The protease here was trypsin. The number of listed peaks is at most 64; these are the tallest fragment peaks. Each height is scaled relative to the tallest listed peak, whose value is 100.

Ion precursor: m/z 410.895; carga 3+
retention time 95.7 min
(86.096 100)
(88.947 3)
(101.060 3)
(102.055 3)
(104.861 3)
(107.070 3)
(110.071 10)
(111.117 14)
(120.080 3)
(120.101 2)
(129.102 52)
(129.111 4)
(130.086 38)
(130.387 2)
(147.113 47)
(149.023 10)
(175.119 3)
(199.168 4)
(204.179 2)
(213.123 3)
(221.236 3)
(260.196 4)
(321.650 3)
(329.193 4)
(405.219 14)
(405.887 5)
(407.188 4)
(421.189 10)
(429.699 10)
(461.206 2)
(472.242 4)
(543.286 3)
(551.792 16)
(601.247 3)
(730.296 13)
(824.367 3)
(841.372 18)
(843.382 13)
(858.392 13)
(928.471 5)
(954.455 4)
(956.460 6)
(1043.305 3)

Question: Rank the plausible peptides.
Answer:
- KEERDAEILK (prob. 0.99)

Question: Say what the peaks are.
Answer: 86.096: Imm-L/I; 102.055: Imm-E; 129.102: y1-H2O; 130.086: y1-NH3; 147.113: y1; 260.196: y2; 405.219: parent-NH3^3+; 421.189: b7-NH3^2+; 429.699: b7^2+; 543.286: b4; 551.792: y9^2+; 841.372: b7-NH3; 858.392: b7; 954.455: b8-NH3